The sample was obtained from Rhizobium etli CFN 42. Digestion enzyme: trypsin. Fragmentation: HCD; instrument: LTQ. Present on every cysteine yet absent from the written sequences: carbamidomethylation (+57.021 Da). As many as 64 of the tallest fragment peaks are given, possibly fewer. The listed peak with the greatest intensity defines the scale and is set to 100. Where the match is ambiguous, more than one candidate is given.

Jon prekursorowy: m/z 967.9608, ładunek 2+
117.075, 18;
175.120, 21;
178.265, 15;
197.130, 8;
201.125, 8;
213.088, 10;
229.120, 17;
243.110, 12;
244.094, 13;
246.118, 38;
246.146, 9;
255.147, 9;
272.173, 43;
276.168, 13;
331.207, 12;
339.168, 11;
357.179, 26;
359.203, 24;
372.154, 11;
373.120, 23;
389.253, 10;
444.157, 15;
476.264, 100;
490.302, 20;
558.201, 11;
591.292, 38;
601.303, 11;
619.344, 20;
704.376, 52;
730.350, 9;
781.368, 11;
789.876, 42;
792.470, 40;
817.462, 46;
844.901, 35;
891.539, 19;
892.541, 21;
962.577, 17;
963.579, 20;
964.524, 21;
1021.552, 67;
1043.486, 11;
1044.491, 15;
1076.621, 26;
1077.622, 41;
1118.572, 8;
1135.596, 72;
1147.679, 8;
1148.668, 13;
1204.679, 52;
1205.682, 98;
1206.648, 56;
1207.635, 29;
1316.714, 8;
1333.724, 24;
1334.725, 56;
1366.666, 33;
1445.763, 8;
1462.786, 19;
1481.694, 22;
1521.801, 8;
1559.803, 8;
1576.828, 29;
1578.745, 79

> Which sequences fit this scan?
IDQPDCANGFILDGFPR (0.99)

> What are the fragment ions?
175.120 y(1); 201.125 a(2); 213.088 int PD; 229.120 b(2); 243.110 int ANG; 244.094 int DQ; 255.147 y(2)-17; 272.173 y(2); 339.168 b(3)-18; 357.179 b(3); 373.120 int PDC; 444.157 int PDCA; 476.264 y(4); 558.201 int PDCAN; 591.292 y(5); 704.376 y(6); 781.368 y(14)-17^2; 789.876 y(14)^2; 817.462 y(7); 844.901 y(15)-18^2; 964.524 y(8); 1021.552 y(9); 1118.572 y(10)-17; 1135.596 y(10); 1366.666 y(12); 1481.694 y(13); 1578.745 y(14)